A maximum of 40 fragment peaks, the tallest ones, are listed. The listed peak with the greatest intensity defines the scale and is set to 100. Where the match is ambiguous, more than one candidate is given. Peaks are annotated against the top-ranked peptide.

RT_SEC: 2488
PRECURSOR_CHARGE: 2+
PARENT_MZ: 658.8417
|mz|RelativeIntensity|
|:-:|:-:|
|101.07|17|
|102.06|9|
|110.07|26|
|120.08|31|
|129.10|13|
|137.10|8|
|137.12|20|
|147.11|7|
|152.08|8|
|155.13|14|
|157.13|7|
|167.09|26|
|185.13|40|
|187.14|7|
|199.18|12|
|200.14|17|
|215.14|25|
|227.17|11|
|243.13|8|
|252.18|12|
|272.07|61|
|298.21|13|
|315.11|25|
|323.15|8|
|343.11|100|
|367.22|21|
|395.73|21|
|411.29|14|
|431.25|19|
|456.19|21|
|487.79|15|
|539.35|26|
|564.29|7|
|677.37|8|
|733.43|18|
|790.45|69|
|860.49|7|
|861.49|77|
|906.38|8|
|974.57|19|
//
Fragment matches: none
Hits: no confident match
Precursor neutral mass: 1315.669 Da

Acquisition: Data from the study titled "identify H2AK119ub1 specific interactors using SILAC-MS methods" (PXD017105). Taxonomy: Homo sapiens. Sample conditions: strain: HEK293T; material: nuclear extract pull-down; extract: mononucleosome pull-down, in-gel digest; bait: H2AK119ub1 mononucleosome and unmodified H2A mononucleosome mixed. Proteolysis: trypsin. Setup: Q Exactive, HCD.